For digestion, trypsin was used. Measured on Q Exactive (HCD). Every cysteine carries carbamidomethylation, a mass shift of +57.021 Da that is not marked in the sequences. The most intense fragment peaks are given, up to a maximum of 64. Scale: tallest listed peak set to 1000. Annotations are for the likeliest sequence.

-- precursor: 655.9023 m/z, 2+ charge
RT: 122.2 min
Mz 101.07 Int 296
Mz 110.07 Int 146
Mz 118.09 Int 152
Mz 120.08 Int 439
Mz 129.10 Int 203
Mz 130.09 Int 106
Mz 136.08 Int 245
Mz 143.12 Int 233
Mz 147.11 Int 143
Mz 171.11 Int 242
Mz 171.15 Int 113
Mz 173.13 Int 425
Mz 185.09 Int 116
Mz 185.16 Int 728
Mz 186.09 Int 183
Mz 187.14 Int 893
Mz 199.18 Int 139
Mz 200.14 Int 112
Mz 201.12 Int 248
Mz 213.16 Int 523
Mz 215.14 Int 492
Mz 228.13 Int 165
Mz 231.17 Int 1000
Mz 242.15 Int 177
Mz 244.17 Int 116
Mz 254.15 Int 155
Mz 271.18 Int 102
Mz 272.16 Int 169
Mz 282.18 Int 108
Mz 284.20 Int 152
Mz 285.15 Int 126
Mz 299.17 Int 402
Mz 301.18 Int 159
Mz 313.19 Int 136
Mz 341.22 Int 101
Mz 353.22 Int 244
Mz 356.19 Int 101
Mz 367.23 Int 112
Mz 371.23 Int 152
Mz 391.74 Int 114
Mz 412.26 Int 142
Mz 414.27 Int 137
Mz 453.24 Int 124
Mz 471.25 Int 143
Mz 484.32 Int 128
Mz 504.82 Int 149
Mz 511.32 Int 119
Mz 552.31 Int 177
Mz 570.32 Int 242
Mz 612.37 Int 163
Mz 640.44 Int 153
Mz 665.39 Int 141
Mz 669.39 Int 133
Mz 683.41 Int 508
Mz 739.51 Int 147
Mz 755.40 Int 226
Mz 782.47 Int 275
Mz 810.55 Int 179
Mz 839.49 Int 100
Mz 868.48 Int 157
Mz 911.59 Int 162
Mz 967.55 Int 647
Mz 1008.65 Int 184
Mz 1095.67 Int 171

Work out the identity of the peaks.
231.17 -> y2, 185.16 -> a2, 967.55 -> b10, 213.16 -> b2, 683.41 -> b7, 299.17 -> internal QAV, 101.07 -> immonium Q, 782.47 -> b8, 353.22 -> b4-H2O, 272.16 -> internal LSA, 612.37 -> b6, 254.15 -> internal LSA-H2O, 371.23 -> b4, 284.20 -> internal GLL, 118.09 -> y1, 412.26 -> internal LQAV, 665.39 -> b7-H2O, 313.19 -> internal ALQ, 285.15 -> internal VQG, 282.18 -> b3-H2O, 356.19 -> internal AVQG

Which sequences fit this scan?
VLSALQAVQGLLV
Match confidence: almost certain, 99%
Other candidates: -

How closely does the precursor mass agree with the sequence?
Using the theoretical m/z of 655.9057, one obtains an error of -5.3 ppm.

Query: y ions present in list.
y1 and y2.